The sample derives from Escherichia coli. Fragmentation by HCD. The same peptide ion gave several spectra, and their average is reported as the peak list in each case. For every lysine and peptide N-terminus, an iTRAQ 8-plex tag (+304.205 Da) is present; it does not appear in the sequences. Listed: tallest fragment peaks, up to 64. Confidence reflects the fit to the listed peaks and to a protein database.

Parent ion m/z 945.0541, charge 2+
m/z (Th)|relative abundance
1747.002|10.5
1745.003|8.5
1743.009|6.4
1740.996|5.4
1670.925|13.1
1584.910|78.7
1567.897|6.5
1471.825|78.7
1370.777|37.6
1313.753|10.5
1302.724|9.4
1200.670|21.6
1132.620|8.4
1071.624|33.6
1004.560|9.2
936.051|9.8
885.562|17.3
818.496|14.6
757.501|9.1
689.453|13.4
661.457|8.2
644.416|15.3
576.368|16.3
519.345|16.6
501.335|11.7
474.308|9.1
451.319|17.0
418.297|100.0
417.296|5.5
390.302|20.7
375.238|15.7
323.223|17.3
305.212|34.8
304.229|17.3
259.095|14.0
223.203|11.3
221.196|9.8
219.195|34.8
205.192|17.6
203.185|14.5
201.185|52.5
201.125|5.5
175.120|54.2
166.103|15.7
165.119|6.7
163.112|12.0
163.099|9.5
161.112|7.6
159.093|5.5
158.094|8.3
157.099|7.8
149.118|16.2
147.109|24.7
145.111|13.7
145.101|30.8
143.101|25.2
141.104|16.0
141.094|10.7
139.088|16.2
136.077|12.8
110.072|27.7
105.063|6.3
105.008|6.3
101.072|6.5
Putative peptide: LTGLEGEQLGIVSLR
Conf.: 99%
Mods: only the fixed ones | Chemical formula: C76[13C]7H145N22[15N]O26 | Matched intensity: 56% | Bond coverage: 12 of 14 | Protein match: Translation initiation factor IF-3 (infC, P0A707) | Residues: 26-40 | Taxon: Escherichia coli
Peak annotations: 418.297 b1, 1471.825 y14, 1584.910 b13-NH3, 175.120 y1, 1370.777 y13, 305.212 cleaved tag, 1071.624 y10, 1200.670 y11, 390.302 a1, 885.562 y8, 519.345 b2, 576.368 b3, 375.238 y3, 644.416 y6, 818.496 b5, 689.453 b4, 501.335 b2-H2O, 1313.753 y12, 936.051 precursor-H2O²⁺, 1302.724 b10, 1004.560 b7, 757.501 y7, 474.308 y4, 1132.620 b8, 158.094 y1-NH3, 661.457 a4, 101.072 Q immonium, 201.125 internal-SL